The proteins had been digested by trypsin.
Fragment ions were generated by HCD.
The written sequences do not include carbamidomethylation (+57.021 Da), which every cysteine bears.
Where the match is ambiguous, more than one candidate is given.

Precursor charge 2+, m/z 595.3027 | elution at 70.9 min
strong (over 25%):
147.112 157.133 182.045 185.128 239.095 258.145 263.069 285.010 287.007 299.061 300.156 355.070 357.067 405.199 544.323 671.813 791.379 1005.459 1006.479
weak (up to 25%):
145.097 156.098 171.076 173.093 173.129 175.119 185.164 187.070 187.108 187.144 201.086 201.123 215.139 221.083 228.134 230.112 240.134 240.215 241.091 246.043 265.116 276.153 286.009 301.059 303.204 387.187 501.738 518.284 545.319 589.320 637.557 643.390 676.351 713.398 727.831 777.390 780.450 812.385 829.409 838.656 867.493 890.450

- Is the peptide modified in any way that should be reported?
  Negative.

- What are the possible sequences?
  LADVDSAIEEK, 99%

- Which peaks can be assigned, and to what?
  y1 = 147.112; y2 = 276.153; y3 = 405.199; y4 = 518.284; y5 = 589.320; y6 = 676.351; y7 = 791.379; y8 = 890.450; b2 = 185.128; b3 = 300.156; y2-H2O = 258.145; y3-H2O = 387.187; a2 = 157.133

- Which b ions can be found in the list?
  b2 and b3.

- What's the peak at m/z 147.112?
  At m/z 147.112 the ion is y1, which denotes the last residue (K), charge 1+.